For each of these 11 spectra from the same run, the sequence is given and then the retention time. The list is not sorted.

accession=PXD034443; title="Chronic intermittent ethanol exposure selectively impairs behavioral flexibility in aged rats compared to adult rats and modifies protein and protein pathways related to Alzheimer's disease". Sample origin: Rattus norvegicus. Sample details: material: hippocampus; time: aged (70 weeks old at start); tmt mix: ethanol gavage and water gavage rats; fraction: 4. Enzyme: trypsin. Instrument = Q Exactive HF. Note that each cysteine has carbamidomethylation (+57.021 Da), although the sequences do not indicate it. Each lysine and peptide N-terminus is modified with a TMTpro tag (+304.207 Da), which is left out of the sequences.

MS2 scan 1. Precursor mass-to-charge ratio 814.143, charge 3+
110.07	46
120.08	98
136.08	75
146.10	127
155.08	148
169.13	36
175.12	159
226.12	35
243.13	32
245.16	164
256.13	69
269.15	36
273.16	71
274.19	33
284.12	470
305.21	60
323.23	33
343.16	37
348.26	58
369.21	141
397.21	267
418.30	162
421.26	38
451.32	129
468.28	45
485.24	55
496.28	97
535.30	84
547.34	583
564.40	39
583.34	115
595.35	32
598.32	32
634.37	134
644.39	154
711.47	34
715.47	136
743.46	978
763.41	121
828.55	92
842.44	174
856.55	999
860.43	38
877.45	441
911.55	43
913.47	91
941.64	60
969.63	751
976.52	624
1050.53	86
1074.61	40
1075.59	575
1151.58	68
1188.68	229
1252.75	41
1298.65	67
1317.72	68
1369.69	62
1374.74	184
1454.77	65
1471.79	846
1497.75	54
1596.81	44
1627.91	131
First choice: LEPVLLPGEIVVNEVNFVR
Posterior probability: 99%
Peak labels: {"y1": 175.12, "y2": 274.19, "y3": 421.26, "y4": 535.30, "y5": 634.37, "y6": 763.41, "y7": 877.45, "y8": 976.52, "y9": 1075.59, "y10": 1188.68, "y11": 1317.72, "y12": 1374.74, "y13": 1471.79, "b1": 418.30, "b2": 547.34, "b3": 644.39, "b4": 743.46, "b5": 856.55, "b6": 969.63, "b9": 1252.75, "y7-NH3": 860.43, "y13-NH3": 1454.77, "a4": 715.47, "a5": 828.55, "a6": 941.64, "internal PG": 155.08, "internal EI": 243.13, "internal PGE": 284.12, "internal VNE": 343.16, "internal LPGE": 397.21, "internal PGEIV": 496.28, "internal PGEIVV": 595.35, "immonium F": 120.08, "cleaved tag": 305.21}
Elution time: 103.3 minutes

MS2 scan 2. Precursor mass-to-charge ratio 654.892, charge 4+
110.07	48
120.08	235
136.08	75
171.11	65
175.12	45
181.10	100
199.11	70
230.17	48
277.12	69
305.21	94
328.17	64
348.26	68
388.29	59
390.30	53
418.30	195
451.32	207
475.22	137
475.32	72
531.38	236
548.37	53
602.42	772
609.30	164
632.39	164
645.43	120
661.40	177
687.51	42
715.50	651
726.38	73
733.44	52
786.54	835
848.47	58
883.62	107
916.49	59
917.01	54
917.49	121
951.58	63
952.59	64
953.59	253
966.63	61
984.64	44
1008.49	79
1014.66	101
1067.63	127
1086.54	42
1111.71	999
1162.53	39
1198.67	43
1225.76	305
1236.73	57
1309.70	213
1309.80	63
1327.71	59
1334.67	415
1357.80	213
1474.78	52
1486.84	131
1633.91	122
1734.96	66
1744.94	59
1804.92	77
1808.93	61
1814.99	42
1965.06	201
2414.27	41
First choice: ILALAPTFEMNPMKK
Posterior probability: 99%
Peak labels: {"y1": 451.32, "y2": 883.62, "y3": 1014.66, "y4": 1111.71, "y5": 1225.76, "b1": 418.30, "b2": 531.38, "b3": 602.42, "b4": 715.50, "b5": 786.54, "b7": 984.64, "b7-H2O": 966.63, "a1": 390.30, "a4": 687.51, "internal PT-CO": 171.11, "internal PT-H2O": 181.10, "internal PT": 199.11, "internal FE": 277.12, "internal PTFE": 475.22, "internal PMK": 661.40, "immonium F": 120.08, "cleaved tag": 305.21}
Elution time: 89.4 minutes

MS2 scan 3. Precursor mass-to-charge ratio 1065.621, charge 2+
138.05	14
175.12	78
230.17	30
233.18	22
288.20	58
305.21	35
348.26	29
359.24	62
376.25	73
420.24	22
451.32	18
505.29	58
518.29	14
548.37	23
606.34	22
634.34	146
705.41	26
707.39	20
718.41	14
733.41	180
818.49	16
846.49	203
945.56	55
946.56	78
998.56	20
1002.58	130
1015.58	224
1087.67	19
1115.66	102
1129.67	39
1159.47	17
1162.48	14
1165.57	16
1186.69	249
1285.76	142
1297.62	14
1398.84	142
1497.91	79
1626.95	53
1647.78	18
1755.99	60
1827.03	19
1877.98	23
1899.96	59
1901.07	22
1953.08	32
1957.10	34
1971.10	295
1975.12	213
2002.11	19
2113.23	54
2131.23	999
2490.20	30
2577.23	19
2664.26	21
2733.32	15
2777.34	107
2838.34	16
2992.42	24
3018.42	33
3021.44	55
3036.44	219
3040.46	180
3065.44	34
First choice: AEEVLVGLPLSSITEIR
Posterior probability: 99%
Peak labels: {"y1": 175.12, "y2": 288.20, "y4": 518.29, "y6": 718.41, "y9": 1015.58, "b1": 376.25, "b2": 505.29, "b3": 634.34, "b4": 733.41, "b5": 846.49, "b6": 945.56, "b7": 1002.58, "b8": 1115.66, "y9-NH3": 998.56, "a1": 348.26, "a3": 606.34, "a4": 705.41, "a5": 818.49, "a8": 1087.67, "cleaved tag": 305.21}
Elution time: 99.0 minutes

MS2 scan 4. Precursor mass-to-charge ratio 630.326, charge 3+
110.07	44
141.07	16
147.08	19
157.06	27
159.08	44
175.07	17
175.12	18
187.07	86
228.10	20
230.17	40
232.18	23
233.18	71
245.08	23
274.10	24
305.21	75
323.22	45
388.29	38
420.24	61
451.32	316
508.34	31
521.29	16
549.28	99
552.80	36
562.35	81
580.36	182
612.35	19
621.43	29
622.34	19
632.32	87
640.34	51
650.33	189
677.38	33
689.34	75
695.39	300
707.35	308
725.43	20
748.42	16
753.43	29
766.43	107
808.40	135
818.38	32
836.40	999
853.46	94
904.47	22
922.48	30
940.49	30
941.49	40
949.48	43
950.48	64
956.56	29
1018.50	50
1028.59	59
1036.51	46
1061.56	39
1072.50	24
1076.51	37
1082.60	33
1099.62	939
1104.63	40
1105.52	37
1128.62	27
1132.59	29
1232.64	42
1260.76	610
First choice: DETGELSSADEK
Posterior probability: 99%
Peak labels: {"y1": 451.32, "y2": 580.36, "y3": 695.39, "y4": 766.43, "y5": 853.46, "y6": 940.49, "b1": 420.24, "b2": 549.28, "b3": 650.33, "b4": 707.35, "b5": 836.40, "b6": 949.48, "b7": 1036.51, "y2-H2O": 562.35, "y3-H2O": 677.38, "y4-H2O": 748.42, "y6-H2O": 922.48, "b3-H2O": 632.32, "b4-H2O": 689.34, "b5-H2O": 818.38, "b7-H2O": 1018.50, "a2": 521.29, "a3": 622.34, "a5": 808.40, "internal TG-H2O": 141.07, "internal SS-CO": 147.08, "internal SS-H2O": 157.06, "internal TG": 159.08, "internal SS": 175.07, "internal GE": 187.07, "internal DE": 245.08, "internal SAD": 274.10, "cleaved tag": 305.21}
Elution time: 42.6 minutes

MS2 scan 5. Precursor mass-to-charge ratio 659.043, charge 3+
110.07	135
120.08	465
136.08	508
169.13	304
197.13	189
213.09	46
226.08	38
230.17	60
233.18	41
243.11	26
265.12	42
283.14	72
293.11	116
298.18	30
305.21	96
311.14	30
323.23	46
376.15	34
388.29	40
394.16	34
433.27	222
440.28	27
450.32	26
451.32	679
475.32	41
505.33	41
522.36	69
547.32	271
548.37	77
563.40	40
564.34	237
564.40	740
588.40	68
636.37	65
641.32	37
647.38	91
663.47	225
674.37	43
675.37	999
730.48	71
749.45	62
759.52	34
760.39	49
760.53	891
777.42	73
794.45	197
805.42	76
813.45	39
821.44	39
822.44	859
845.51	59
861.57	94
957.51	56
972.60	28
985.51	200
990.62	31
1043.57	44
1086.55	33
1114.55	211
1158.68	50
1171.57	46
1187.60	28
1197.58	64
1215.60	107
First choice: QNQFYETPVIK
Posterior probability: 99%
Peak labels: {"y1": 451.32, "y2": 564.40, "y3": 663.47, "y4": 760.53, "y5": 861.57, "y6": 990.62, "b1": 433.27, "b2": 547.32, "b3": 675.37, "b4": 822.44, "b5": 985.51, "b6": 1114.55, "b7": 1215.60, "y6-H2O": 972.60, "b4-NH3": 805.42, "b7-H2O": 1197.58, "a3": 647.38, "a4": 794.45, "a5": 957.51, "a6": 1086.55, "a7": 1187.60, "internal PV-CO": 169.13, "internal PV": 197.13, "internal NQ": 243.11, "internal YE-CO": 265.12, "internal FY-CO": 283.14, "internal YE": 293.11, "internal TPV": 298.18, "internal FY": 311.14, "internal YET-H2O": 376.15, "internal YET": 394.16, "immonium F": 120.08, "immonium Y": 136.08, "cleaved tag": 305.21}
Elution time: 66.7 minutes

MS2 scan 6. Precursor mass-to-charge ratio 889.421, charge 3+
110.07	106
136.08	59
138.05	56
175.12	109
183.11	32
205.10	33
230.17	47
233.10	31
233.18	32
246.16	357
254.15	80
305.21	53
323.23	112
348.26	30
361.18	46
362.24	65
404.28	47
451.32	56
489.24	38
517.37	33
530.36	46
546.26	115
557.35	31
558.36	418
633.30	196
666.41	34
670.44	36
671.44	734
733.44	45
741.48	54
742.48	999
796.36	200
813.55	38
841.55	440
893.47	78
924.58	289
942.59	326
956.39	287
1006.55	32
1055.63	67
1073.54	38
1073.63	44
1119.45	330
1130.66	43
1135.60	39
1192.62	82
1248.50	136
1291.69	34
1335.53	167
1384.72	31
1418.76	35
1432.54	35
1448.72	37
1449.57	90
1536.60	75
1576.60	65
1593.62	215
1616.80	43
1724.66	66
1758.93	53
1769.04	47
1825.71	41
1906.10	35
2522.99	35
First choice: GPVLAVTMGSNSEYCYSGGADAR
Posterior probability: 99%
Peak labels: {"y1": 175.12, "y2": 246.16, "y3": 361.18, "y5": 489.24, "y6": 546.26, "y7": 633.30, "y8": 796.36, "y9": 956.39, "y10": 1119.45, "y11": 1248.50, "y12": 1335.53, "y13": 1449.57, "y14": 1536.60, "y15": 1593.62, "y16": 1724.66, "y17": 1825.71, "b1": 362.24, "b3": 558.36, "b4": 671.44, "b5": 742.48, "b6": 841.55, "b7": 942.59, "b8": 1073.63, "b9": 1130.66, "b12": 1418.76, "y13-NH3": 1432.54, "y15-NH3": 1576.60, "b7-H2O": 924.58, "b8-H2O": 1055.63, "a3": 530.36, "a6": 813.55, "internal TM-CO": 205.10, "internal TM": 233.10, "immonium Y": 136.08, "cleaved tag": 305.21}
Elution time: 71.9 minutes

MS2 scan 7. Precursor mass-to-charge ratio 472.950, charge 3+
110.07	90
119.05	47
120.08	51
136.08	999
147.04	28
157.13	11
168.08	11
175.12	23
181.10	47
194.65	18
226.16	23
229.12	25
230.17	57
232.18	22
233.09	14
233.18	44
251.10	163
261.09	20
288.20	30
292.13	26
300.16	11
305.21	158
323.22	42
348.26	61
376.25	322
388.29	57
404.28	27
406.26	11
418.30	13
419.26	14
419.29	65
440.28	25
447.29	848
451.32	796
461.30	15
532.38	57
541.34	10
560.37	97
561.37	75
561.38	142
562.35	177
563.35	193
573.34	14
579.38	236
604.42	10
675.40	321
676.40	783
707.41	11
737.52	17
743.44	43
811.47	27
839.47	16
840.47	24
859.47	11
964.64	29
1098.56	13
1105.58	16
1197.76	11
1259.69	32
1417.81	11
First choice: AAIDYQK
Posterior probability: 99%
Peak labels: {"y1": 451.32, "y1++": 226.16, "y2": 579.38, "b1": 376.25, "b2": 447.29, "b3": 560.37, "b4": 675.40, "y2-H2O": 561.37, "y2-NH3": 562.35, "y4-H2O": 839.47, "a1": 348.26, "a2": 419.29, "a3": 532.38, "internal ID": 229.12, "internal YQ": 292.13, "internal AID": 300.16, "immonium Y": 136.08, "cleaved tag": 305.21}
Elution time: 45.7 minutes

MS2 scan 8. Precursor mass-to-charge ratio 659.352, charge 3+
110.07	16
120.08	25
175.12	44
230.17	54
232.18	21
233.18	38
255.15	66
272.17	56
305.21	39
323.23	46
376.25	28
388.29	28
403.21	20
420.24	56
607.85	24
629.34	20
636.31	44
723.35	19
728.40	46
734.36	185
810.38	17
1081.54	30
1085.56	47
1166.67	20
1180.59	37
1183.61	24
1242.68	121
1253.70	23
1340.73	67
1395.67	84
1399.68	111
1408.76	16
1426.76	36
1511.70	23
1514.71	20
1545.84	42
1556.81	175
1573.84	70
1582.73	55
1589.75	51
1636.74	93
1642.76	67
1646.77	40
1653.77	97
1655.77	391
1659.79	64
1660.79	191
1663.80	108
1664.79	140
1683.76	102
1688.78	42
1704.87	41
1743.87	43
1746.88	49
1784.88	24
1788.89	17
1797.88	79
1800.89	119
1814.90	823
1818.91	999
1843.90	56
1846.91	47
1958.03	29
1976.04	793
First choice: DSESSKPSFMPR
Posterior probability: 99%
Peak labels: {"y1": 175.12, "y2": 272.17, "y3": 403.21, "y6": 734.36, "y7": 1166.67, "y8": 1253.70, "y9": 1340.73, "y11": 1556.81, "b1": 420.24, "b3": 636.31, "b4": 723.35, "b5": 810.38, "b6": 1242.68, "b8": 1426.76, "b9": 1573.84, "b10": 1704.87, "y2-NH3": 255.15, "b8-H2O": 1408.76, "a9": 1545.84, "prec": 1976.04, "immonium F": 120.08, "cleaved tag": 305.21}
Elution time: 45.2 minutes

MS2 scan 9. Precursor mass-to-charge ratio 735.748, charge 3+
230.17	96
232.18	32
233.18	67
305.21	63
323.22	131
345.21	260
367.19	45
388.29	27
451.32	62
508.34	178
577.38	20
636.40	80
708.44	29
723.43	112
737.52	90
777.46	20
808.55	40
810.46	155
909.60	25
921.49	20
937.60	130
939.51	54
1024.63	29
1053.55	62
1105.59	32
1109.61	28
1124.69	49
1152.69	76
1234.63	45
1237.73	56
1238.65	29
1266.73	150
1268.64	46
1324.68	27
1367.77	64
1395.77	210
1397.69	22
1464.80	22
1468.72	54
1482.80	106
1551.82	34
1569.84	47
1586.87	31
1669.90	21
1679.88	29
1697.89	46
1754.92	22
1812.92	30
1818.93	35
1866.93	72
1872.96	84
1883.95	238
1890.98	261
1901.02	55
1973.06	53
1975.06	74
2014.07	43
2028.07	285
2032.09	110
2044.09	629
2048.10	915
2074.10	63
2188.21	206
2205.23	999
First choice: KAESQNESSQGK
Posterior probability: 99%
Peak labels: {"y1": 451.32, "y2": 508.34, "y3": 636.40, "y4": 723.43, "y5": 810.46, "y6": 939.51, "y7": 1053.55, "y9": 1268.64, "y10": 1397.69, "y11": 1468.72, "b1": 737.52, "b2": 808.55, "b3": 937.60, "b4": 1024.63, "b5": 1152.69, "b6": 1266.73, "b7": 1395.77, "b8": 1482.80, "b9": 1569.84, "b10": 1697.89, "b11": 1754.92, "y6-H2O": 921.49, "b8-H2O": 1464.80, "b9-H2O": 1551.82, "b10-H2O": 1679.88, "a3": 909.60, "a5": 1124.69, "a7": 1367.77, "a10": 1669.90, "prec": 2205.23, "cleaved tag": 305.21}
Elution time: 25.9 minutes

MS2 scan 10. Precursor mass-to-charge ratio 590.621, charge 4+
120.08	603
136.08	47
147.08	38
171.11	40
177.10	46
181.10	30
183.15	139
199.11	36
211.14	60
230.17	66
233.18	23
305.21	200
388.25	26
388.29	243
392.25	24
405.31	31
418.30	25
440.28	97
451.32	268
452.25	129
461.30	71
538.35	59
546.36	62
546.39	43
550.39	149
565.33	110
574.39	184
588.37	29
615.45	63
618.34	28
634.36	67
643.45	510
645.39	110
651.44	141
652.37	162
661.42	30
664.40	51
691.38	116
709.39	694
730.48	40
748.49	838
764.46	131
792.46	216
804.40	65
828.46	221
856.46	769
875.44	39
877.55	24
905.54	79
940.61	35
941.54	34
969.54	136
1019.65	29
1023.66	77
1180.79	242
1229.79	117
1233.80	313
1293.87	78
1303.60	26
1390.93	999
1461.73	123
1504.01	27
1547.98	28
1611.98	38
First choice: M(+15.99)LSGFIPLKPTVK
Posterior probability: 99%
Peak labels: {"y1": 451.32, "y2": 550.39, "y3": 651.44, "y4": 748.49, "y5": 1180.79, "y6": 1293.87, "y7": 1390.93, "y8": 1504.01, "b1": 452.25, "b2": 565.33, "b3": 652.37, "b4": 709.39, "b5": 856.46, "b6": 969.54, "b9": 1611.98, "b11++": 905.54, "y4-H2O": 730.48, "b3-CH4SO": 588.37, "b3-H2O": 634.36, "b4-CH4SO": 645.39, "b4-H2O": 691.38, "b5-CH4SO": 792.46, "b9-CH4SO": 1547.98, "a5": 828.46, "a6": 941.54, "internal PT-CO": 171.11, "internal PT-H2O": 181.10, "internal IP-CO": 183.15, "internal PT": 199.11, "internal IP": 211.14, "internal LK": 546.39, "internal PLK": 643.45, "internal PLKPTV": 940.61, "immonium F": 120.08, "cleaved tag": 305.21}
Elution time: 77.8 minutes

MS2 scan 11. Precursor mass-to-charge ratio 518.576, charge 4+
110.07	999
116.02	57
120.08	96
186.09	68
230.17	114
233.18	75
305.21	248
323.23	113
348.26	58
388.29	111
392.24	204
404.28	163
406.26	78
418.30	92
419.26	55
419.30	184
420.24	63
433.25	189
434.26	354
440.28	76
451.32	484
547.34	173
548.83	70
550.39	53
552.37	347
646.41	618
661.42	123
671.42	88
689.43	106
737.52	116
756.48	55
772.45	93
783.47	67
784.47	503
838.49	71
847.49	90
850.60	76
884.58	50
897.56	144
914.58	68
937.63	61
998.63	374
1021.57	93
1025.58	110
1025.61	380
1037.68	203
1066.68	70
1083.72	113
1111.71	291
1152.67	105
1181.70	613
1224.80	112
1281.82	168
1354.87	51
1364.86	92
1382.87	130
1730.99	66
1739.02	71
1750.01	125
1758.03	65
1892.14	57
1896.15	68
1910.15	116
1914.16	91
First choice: KFNILGTHTK
Posterior probability: 99%
Peak labels: {"y1": 451.32, "y2": 552.37, "y3": 689.43, "y5": 847.49, "b1": 737.52, "b2": 884.58, "b3": 998.63, "b4": 1111.71, "b5": 1224.80, "b6": 1281.82, "b7": 1382.87, "y3-H2O": 671.42, "b7-H2O": 1364.86, "a4": 1083.72, "a7": 1354.87, "immonium H": 110.07, "immonium F": 120.08, "cleaved tag": 305.21}
Elution time: 50.7 minutes